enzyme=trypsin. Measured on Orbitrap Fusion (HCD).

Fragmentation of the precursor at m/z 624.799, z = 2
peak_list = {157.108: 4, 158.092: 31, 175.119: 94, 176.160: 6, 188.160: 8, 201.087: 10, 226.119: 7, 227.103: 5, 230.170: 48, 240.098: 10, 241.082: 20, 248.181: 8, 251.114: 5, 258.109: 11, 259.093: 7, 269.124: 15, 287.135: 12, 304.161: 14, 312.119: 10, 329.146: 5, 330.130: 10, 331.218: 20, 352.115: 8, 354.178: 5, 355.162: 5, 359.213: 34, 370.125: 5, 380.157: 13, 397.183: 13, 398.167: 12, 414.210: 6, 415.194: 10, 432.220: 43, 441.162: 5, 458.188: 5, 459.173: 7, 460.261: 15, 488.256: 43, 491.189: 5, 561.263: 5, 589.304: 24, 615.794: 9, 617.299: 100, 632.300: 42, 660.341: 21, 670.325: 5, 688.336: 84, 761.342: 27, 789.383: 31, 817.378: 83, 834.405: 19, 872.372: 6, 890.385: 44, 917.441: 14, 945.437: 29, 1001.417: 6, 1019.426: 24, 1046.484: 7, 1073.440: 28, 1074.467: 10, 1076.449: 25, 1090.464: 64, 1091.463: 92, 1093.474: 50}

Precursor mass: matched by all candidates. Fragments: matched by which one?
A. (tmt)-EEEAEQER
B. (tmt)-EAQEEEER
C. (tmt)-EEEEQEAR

Choice A ((tmt)-EEEAEQER).

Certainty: secure, 99%
Annotation: y(1)+ (175.119); y(2)+ (304.161); y(3)+ (432.220); y(4)+ (561.263); y(5)+ (632.300); y(6)+ (761.342); y(7)+ (890.385); b(1)+ (359.213); b(2)+ (488.256); b(3)+ (617.299); b(4)+ (688.336); b(5)+ (817.378); b(6)+ (945.437); y(1)-H2O+ (157.108); y(1)-NH3+ (158.092); y(2)-NH3+ (287.135); y(3)-H2O+ (414.210); y(3)-NH3+ (415.194); y(7)-H2O+ (872.372); b(4)-H2O+ (670.325); a(1)+ (331.218); a(2)+ (460.261); a(3)+ (589.304); a(4)+ (660.341); a(5)+ (789.383); a(6)+ (917.441); parent-H2O++ (615.794); internal-EA (201.087); internal-EQ-H2O (240.098); internal-EE-H2O (241.082); internal-EQ (258.109); internal-EE (259.093); internal-EEA-H2O (312.119); internal-AEQ (329.146); internal-EEA (330.130); internal-EAEQ (458.188); internal-EEAE (459.173); tag ion (230.170)